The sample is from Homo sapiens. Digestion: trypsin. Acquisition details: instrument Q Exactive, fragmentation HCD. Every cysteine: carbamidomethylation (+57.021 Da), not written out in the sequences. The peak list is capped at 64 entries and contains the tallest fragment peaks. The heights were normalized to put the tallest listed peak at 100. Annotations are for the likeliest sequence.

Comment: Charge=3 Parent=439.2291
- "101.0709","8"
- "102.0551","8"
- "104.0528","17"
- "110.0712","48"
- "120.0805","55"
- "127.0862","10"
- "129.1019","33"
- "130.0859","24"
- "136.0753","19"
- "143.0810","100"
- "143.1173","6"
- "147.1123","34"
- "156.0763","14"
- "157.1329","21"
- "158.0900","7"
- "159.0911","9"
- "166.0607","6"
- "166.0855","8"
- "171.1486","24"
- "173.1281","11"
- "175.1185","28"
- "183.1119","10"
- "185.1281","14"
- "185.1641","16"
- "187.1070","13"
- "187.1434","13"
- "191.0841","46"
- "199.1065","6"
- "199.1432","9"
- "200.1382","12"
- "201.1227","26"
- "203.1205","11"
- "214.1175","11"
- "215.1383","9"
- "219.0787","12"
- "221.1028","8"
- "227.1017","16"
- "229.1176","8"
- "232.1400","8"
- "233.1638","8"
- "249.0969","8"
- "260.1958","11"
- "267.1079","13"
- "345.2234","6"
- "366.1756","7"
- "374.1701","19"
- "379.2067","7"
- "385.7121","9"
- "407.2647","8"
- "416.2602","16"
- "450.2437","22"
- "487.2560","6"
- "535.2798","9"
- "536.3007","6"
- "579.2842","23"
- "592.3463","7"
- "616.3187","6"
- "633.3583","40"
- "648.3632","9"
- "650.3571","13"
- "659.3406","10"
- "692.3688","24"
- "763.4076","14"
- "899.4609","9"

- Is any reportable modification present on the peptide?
  No, nothing to report.

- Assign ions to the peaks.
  {"imm(E)": 102.0551, "imm(M)": 104.0528, "imm(H)": 110.0712, "imm(F)": 120.0805, "y1-18": 129.1019, "y1-17": 130.0859, "y1": 147.1123, "a2": 191.0841, "b2": 219.0787, "y2": 260.1958, "VEH internal": 366.1756, "PEF internal": 374.1701, "y6^2+": 385.7121, "y3": 407.2647, "PEFL internal": 487.2560, "y4": 536.3007, "y5": 633.3583, "y7": 899.4609}

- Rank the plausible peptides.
  SMVVEHPEFLK
Posterior probability: 0.99

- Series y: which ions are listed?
  y1, y2, y3, y4, y5, y6 and y7.

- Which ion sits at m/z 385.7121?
  What appears at m/z 385.7121 is y6^2+, namely the last 6 residues (HPEFLK), charge 2+.